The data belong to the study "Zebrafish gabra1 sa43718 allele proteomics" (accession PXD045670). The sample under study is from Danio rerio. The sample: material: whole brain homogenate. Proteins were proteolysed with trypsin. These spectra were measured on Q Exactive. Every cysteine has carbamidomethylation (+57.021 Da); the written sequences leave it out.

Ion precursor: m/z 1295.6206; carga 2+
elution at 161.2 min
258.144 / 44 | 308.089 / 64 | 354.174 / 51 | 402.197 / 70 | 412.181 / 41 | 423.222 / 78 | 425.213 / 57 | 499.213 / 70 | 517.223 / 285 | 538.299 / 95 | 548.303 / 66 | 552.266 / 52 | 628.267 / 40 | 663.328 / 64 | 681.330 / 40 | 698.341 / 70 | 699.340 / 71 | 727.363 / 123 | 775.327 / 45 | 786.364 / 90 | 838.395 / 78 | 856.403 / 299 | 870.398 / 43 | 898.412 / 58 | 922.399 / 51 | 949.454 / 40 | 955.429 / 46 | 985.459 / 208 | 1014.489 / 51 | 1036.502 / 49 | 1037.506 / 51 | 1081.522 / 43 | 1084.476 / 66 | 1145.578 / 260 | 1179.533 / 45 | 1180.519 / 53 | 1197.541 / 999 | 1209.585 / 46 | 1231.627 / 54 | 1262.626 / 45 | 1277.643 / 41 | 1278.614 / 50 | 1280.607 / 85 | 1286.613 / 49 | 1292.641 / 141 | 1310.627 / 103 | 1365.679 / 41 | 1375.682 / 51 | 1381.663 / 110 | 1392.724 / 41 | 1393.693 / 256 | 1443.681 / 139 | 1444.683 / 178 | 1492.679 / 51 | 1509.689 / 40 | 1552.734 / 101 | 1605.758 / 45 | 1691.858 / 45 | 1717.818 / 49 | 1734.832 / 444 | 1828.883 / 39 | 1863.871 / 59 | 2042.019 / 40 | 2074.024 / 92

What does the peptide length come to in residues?
23 amino acid residues.

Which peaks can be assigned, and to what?
423.222 y3+
552.266 y4+
699.340 y5+
786.364 y6+
985.459 y8+
1197.541 y10+
1310.627 y11+
1381.663 y12+
1734.832 y15+
1863.871 y16+
2074.024 y18+
1037.506 y18++
402.197 b4+
517.223 b5+
727.363 b7+
856.403 b8+
1081.522 b10+
1209.585 b11+
1280.607 b12+
1393.693 b13+
1605.758 b15+
258.144 y2-H2O+
681.330 y5-H2O+
1179.533 y10-H2O+
1180.519 y10-NH3+
1492.679 y13-NH3+
1717.818 y15-NH3+
499.213 b5-H2O+
838.395 b8-H2O+
1375.682 b13-H2O+
1286.613 prec-H2O++
354.174 int. PQQ
412.181 int. PDAQ
425.213 int. PQQA
538.299 int. PQQAI

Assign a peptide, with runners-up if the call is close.
GTKDDPIEPQQAIPDAQSFEFEK [99%]
Looks chimeric with: YGPLSGGEHGELVFPSGLQDTTQAK (2+), giving y5+ 548.303, y6+ 663.328, b10+ 955.429, y11+ 1145.578, y12+ 1292.641, b14+ 1443.681